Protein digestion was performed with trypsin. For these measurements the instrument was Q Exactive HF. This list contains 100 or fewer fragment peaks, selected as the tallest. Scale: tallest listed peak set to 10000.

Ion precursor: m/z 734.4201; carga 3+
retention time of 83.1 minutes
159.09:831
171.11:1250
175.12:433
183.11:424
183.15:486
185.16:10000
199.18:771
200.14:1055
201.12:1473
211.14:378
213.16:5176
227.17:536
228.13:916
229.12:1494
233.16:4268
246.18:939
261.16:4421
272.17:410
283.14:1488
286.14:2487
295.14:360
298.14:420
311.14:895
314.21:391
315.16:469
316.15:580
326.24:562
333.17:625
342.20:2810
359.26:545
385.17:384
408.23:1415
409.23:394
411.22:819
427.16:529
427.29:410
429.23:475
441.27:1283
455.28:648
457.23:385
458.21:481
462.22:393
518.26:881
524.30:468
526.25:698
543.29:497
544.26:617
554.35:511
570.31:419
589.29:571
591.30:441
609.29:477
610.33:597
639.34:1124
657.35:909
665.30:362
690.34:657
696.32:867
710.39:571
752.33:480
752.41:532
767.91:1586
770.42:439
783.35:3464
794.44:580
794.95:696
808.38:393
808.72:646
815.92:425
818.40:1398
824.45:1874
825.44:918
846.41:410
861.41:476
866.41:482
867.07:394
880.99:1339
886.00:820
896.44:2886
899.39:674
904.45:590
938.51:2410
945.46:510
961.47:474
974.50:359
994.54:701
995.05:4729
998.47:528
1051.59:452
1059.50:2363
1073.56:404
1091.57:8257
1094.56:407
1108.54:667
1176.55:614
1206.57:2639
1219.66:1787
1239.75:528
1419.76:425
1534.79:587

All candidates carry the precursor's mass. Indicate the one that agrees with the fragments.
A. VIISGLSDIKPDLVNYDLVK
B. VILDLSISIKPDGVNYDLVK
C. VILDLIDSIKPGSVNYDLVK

C, namely VILDLIDSIKPGSVNYDLVK. Ion types: b and y; matched: 7 for A, 11 for B and 19 for C.

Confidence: confident
Peak labels: 246.18 -> y2 | 359.26 -> y3 | 994.54 -> y9 | 1091.57 -> y10 | 1219.66 -> y11 | 610.33 -> y11 2+ | 1419.76 -> y13 | 710.39 -> y13 2+ | 1534.79 -> y14 | 767.91 -> y14 2+ | 824.45 -> y15 2+ | 880.99 -> y16 2+ | 938.51 -> y17 2+ | 995.05 -> y18 2+ | 1051.59 -> y19 2+ | 213.16 -> b2 | 326.24 -> b3 | 441.27 -> b4 | 554.35 -> b5 | 1073.56 -> y10-H2O | 815.92 -> y15-NH3 2+ | 185.16 -> a2 | 298.14 -> int(IDS-H2O) | 316.15 -> int(IDS) | 342.20 -> int(ILD) | 429.23 -> int(LIDS) | 455.28 -> int(ILDL) | 457.23 -> int(DLID)
Looks chimeric with: LFFYISSFEEGK/2 at m/z 733.86, with 261.16 -> b2 | 333.17 -> y3 | 408.23 -> b3 | 462.22 -> y4 | 609.29 -> y5 | 696.32 -> y6 | 783.35 -> y7 | 896.44 -> y8 | 1059.50 -> y9 | 1206.57 -> y10